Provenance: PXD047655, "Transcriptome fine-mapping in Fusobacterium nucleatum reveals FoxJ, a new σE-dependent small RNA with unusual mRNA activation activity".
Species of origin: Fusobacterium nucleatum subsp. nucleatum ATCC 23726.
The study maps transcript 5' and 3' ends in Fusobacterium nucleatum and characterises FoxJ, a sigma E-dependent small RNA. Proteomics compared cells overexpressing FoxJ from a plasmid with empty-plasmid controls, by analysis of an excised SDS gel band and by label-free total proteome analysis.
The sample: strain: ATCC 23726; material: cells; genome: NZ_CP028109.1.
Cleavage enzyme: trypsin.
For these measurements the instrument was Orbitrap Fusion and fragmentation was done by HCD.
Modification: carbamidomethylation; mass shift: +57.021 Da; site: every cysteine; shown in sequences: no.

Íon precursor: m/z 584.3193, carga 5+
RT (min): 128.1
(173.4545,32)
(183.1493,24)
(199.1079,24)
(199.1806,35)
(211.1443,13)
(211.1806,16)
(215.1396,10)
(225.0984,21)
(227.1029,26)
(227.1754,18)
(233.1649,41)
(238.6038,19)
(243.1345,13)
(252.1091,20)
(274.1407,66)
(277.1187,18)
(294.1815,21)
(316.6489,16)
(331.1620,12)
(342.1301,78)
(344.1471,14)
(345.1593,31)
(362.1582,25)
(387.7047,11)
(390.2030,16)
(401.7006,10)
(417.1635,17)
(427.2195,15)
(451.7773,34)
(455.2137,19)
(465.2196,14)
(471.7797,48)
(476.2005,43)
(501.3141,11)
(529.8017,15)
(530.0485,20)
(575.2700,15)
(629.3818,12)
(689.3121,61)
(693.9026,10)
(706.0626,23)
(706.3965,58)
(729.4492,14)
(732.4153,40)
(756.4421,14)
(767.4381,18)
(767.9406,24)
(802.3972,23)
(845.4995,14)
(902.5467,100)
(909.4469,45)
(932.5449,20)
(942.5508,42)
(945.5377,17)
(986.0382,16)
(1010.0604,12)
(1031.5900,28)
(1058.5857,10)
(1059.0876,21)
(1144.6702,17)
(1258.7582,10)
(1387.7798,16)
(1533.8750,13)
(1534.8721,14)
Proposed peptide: SHHNVGGLPEDLKFELLEPLRELFK, 99%
Theoretical neutral mass: 2916.5498 Da | Precursor error: +3.5 ppm | Bonds covered: 16 of 24 | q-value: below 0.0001 | Neutral mass: 2916.560 Da
Peaks accounted for:
- b2, 225.0984
- b4++, 238.6038
- y2, 294.1815
- b6++, 316.6489
- internal PED, 342.1301
- b3-H2O, 344.1471
- b7++, 345.1593
- b3, 362.1582
- internal FEL, 390.2030
- b8++, 401.7006
- y7++, 451.7773
- internal LPED, 455.2137
- b4, 476.2005
- b5, 575.2700
- y10++, 629.3818
- b7, 689.3121
- y11++, 693.9026
- y17+++, 706.0626
- y17+++ isotope, 706.3965
- internal PLRELF, 756.4421
- y12++, 767.4381
- y12++ isotope, 767.9406
- b8, 802.3972
- y7, 902.5467
- y15++, 945.5377
- y16++, 1010.0604
- y8, 1031.5900
- y17++, 1058.5857
- y17++ isotope, 1059.0876
- y9, 1144.6702
- y12, 1533.8750
- y12 isotope, 1534.8721